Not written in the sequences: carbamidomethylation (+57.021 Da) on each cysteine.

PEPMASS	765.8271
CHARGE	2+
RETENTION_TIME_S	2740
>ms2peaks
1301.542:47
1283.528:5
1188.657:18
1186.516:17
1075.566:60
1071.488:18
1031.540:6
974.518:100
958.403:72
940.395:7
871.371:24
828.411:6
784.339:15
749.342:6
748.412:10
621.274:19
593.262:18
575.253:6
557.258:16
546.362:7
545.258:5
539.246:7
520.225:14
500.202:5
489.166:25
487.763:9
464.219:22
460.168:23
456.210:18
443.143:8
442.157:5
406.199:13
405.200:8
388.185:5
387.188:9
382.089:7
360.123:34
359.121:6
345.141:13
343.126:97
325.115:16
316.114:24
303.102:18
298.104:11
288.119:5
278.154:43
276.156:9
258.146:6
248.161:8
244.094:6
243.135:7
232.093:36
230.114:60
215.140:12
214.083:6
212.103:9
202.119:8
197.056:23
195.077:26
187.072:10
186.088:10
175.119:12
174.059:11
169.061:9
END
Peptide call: TQDDISSYTDEEK, 0.99
Monoisotopic mass: 1529.6369 Da; Share of listed intensity explained: 34%; Backbone bonds with an ion: 10 of 12; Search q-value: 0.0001; Measured neutral mass: 1529.640 Da; Residues the ladder does not order: T1-Q2, E12-K13
Marked peaks:
202.119	a2
212.103	b2-H2O
230.114	b2
258.146	y2-H2O
276.156	y2
345.141	b3
359.121	int QDD
387.188	y3-H2O
405.200	y3
442.157	b4-H2O
443.143	b4-NH3
460.168	b4
520.225	y4
621.274	y5
784.339	y6
871.371	y7
940.395	y8-H2O
958.403	y8
1071.488	y9
1186.516	y10
1283.528	y11-H2O
1301.542	y11

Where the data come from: The sample originates from Bombyx mori. Sample conditions: material: whole animal; time: pupa, day 3 post-pupation; stage: pupa. Digestion enzyme: trypsin. Fragmentation by HCD; spectra measured on Orbitrap Exploris 480.